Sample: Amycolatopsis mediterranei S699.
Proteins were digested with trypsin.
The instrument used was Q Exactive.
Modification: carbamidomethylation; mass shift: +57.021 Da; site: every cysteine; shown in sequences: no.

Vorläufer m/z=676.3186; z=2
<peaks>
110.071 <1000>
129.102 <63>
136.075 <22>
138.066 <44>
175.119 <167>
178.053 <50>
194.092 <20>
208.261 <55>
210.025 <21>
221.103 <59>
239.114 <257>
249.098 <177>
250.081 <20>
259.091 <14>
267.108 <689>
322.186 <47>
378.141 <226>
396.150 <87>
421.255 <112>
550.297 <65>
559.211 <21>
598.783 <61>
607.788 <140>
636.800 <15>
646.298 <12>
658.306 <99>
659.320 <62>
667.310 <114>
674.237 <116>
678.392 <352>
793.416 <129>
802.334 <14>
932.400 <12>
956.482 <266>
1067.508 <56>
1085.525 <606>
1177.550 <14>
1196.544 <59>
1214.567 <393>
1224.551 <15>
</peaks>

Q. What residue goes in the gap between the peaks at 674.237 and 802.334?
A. The residue mass of lysine (K) is 128.095, which matches the gap of 128.097.

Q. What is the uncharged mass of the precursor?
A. Multiplying (m/z − 1.00728) by 2 gives a neutral mass of 1350.623 Da.

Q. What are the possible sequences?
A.
#1 HEEYDKEVFR 0.99

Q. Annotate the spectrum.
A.
175.12	y1
322.19	y2
421.26	y3
550.30	y4
678.39	y5
793.42	y6
956.48	y7
1085.53	y8
1214.57	y9
607.79	y9 2+
267.11	b2
396.15	b3
559.21	b4
674.24	b5
802.33	b6
1067.51	y8-H2O
598.78	y9-H2O 2+
249.10	b2-H2O
378.14	b3-H2O
239.11	a2
667.31	prec-H2O 2+
259.09	int(EE)
110.07	immonium H
136.08	immonium Y

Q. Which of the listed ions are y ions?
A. y1, y2, y3, y4, y5, y6, y7, y8 and y9.

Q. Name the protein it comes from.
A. Adenosylhomocysteinase (ahcY, A0A9R0UD78), residues 434 to 443.

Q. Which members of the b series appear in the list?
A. b2, b3, b4, b5 and b6.

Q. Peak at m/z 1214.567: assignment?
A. The identity of the m/z 1214.567 peak is y9: the last 9 residues (EEYDKEVFR), charge 1+.